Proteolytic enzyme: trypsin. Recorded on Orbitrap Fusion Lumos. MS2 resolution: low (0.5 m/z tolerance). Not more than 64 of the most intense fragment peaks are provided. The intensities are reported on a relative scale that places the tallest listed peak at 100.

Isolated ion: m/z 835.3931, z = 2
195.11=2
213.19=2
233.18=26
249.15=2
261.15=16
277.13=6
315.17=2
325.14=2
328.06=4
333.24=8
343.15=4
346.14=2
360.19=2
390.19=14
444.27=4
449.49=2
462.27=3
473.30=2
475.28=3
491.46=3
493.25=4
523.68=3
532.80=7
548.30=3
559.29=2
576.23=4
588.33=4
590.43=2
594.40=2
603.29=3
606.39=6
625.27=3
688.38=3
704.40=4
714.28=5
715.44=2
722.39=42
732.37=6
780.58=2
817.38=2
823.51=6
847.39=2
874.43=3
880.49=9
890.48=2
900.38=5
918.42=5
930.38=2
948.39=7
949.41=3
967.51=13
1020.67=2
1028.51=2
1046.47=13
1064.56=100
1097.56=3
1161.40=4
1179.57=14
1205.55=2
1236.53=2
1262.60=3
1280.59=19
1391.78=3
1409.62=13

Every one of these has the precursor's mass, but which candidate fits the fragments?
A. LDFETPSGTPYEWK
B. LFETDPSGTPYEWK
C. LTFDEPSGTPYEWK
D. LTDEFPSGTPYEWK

Result: B, LFETDPSGTPYEWK.

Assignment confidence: 0.99
Annotated peaks: a2 (233.18), b2 (261.15), y2 (333.24), b3 (390.19), y3-18 (444.27), y3 (462.27), b4-18 (473.30), y9^2 (532.80), b5-18 (588.33), b5 (606.39), y4 (625.27), y5-18 (704.40), y5 (722.39), y6 (823.51), b8 (847.39), y7 (880.49), b9-18 (930.38), b9 (948.39), y8 (967.51), y9-18 (1046.47), y9 (1064.56), y10 (1179.57), y11-18 (1262.60), y11 (1280.59), y12-18 (1391.78), y12 (1409.62)